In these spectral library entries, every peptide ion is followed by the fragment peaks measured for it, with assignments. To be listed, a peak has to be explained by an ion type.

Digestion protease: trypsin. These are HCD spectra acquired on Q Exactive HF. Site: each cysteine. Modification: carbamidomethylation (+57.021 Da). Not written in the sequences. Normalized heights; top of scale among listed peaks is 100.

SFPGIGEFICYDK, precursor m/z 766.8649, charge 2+
ion 102.055: 14.11 "immonium E"
ion 120.081: 75.41 "immonium F"
ion 129.103: 36.75 "y1-H2O"
ion 130.087: 22.32 "y1-NH3"
ion 136.076: 47.96 "immonium Y"
ion 147.113: 30.36 "y1"
ion 207.113: 100.00 "a2"
ion 228.135: 11.17 "internal GIG"
ion 235.108: 22.61 "b2"
ion 262.140: 18.25 "y2"
ion 268.166: 32.83 "internal PGI"
ion 300.156: 7.83 "internal IGE"
ion 325.188: 14.19 "internal PGIG"
ion 334.140: 10.96 "internal GEF"
ion 425.203: 22.52 "y3"
ion 439.129: 10.09 "internal CYD"
ion 447.224: 8.53 "internal IGEF"
ion 454.230: 16.55 "internal PGIGE"
ion 585.234: 45.02 "y4"
ion 601.297: 9.13 "internal PGIGEF"
ion 640.802: 7.95 "y11-H2O^2"
ion 649.809: 68.28 "y11^2"
ion 698.319: 15.44 "y5"
ion 845.386: 23.63 "y6"
ion 974.427: 10.68 "y7"
ion 1031.450: 75.19 "y8"
ion 1144.533: 17.34 "y9"
ion 1201.556: 33.32 "y10"
ion 1298.610: 17.55 "y11"
Probability: 0.99

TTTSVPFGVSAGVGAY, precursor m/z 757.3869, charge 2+
ion 120.081: 10.46 "immonium F"
ion 136.076: 36.91 "immonium Y"
ion 175.108: 19.12 "a2"
ion 182.081: 100.00 "y1"
ion 185.092: 24.04 "b2-H2O"
ion 203.103: 51.71 "b2"
ion 214.119: 8.46 "internal GVG"
ion 228.135: 6.91 "internal AGV"
ion 240.134: 4.66 "internal VSA-H2O"
ion 253.118: 18.51 "y2"
ion 258.145: 4.76 "internal VSA"
ion 284.161: 4.51 "internal SVP"
ion 285.156: 10.70 "internal AGVG"
ion 286.140: 26.71 "b3-H2O"
ion 302.150: 27.29 "internal PFG"
ion 310.140: 13.78 "y3"
ion 315.166: 14.47 "internal GVSA"
ion 373.172: 51.90 "b4-H2O"
ion 391.183: 7.31 "b4"
ion 401.218: 27.20 "internal VPFG"
ion 409.208: 8.90 "y4"
ion 462.256: 7.53 "a5"
ion 466.229: 3.86 "y5"
ion 472.240: 23.86 "b5-H2O"
ion 490.250: 4.20 "b5"
ion 559.287: 8.95 "internal PFGVSA"
ion 606.289: 7.36 "y7-H2O"
ion 624.298: 12.96 "y7"
ion 773.380: 3.73 "b8-H2O"
ion 780.388: 3.99 "y9"
ion 1006.499: 8.48 "y11-H2O"
ion 1024.509: 27.34 "y11"
Probability: 0.85
Close rivals: TTTSVPFGVGTGVGAY - 0.05

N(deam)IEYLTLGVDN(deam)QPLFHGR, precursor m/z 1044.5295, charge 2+
ion 101.072: 9.16 "immonium Q"
ion 102.056: 6.08 "immonium E"
ion 110.072: 14.36 "immonium H"
ion 120.081: 19.59 "immonium F"
ion 136.076: 29.25 "immonium Y"
ion 143.118: 6.21 "internal LG-CO"
ion 171.113: 5.02 "internal LG"
ion 175.119: 29.86 "y1"
ion 183.150: 5.98 "internal PL-CO"
ion 187.145: 8.84 "internal LT-CO"
ion 197.129: 8.55 "internal LT-H2O"
ion 201.124: 59.08 "a2"
ion 211.145: 6.02 "internal PL"
ion 215.140: 13.93 "internal LT"
ion 226.119: 9.30 "internal QP"
ion 229.119: 56.45 "b2"
ion 232.141: 31.35 "y2"
ion 243.134: 12.05 "internal IE"
ion 249.160: 8.31 "internal YL-CO"
ion 265.119: 8.67 "internal EY-CO"
ion 272.161: 3.92 "internal TLG"
ion 277.155: 8.67 "internal YL"
ion 293.114: 14.55 "internal EY"
ion 330.167: 6.87 "a3"
ion 358.161: 100.00 "b3"
ion 360.192: 11.22 "internal YLT-H2O"
ion 369.200: 35.33 "y3"
ion 378.203: 7.12 "internal YLT"
ion 388.187: 5.66 "internal IEY-H2O"
ion 406.198: 10.06 "internal IEY"
ion 493.230: 8.34 "a4"
ion 503.214: 4.58 "b4-H2O"
ion 516.268: 16.20 "y4"
ion 521.225: 42.94 "b4"
ion 606.314: 4.80 "a5"
ion 620.808: 4.04 "y11^2"
ion 634.308: 10.64 "b5"
ion 677.350: 4.12 "y12^2"
ion 717.345: 18.09 "b6-H2O"
ion 726.405: 35.60 "y6"
ion 727.874: 5.45 "y13^2"
ion 735.356: 10.81 "b6"
ion 830.429: 5.64 "b7-H2O"
ion 837.437: 7.32 "y7-NH3"
ion 854.464: 38.72 "y7"
ion 969.491: 22.99 "y8"
ion 1084.518: 30.05 "y9"
ion 1183.586: 13.10 "y10"
ion 1240.608: 74.27 "y11"
ion 1353.692: 25.10 "y12"
ion 1454.740: 31.40 "y13"
ion 1567.826: 10.41 "y14"
Probability: 0.98